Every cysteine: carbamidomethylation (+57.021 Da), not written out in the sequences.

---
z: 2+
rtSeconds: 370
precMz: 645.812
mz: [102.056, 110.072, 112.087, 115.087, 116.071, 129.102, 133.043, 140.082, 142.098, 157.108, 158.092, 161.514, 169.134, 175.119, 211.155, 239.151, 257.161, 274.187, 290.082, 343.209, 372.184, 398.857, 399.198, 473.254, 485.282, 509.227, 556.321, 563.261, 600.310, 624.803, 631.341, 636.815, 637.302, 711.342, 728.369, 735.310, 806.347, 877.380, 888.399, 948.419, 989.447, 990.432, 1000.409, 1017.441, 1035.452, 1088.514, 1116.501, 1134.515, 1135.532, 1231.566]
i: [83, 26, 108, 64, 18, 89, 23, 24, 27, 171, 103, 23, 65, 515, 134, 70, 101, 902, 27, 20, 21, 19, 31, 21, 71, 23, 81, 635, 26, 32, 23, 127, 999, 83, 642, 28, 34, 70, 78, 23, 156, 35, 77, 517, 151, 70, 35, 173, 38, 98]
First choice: RVSAAAGDCEVR (secure, 99%)
Modified residues: only the fixed ones
Chemical formula: C50H87N19O19S
Monoisotopic mass: 1289.6146 Da
Cleavages seen: 10 of 11
From protein: Type IV major pilin protein PilA (pilA, Q59589)
Protein positions: 89-100
Taxon: Myxococcus xanthus
Order taken from the database: G7-D8
Ions assigned: 102.056 imm(E); 112.087 imm(R-NH3); 133.043 imm(C(cam)); 157.108 y1-H2O+; 158.092 y1-NH3+; 175.119 y1+; 239.151 b2-NH3+; 257.161 y2-NH3+; 274.187 y2+; 290.082 internal-CE; 343.209 b3+; 485.282 b5+; 509.227 b10++; 556.321 b6+; 563.261 y4+; 636.815 precursor-H2O++; 637.302 precursor-NH3++; 711.342 b8-NH3+; 728.369 b8+; 735.310 y6+; 806.347 y7+; 877.380 y8+; 888.399 b9+; 948.419 y9+; 989.447 a10+; 1000.409 b10-NH3+; 1017.441 b10+; 1035.452 y10+; 1088.514 a11+; 1116.501 b11+; 1134.515 y11+

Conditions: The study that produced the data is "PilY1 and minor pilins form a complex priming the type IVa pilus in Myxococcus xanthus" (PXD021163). Organism(s): Myxococcus xanthus DK 1622. The peptides result from digestion with trypsin. Acquisition instrument: Q Exactive.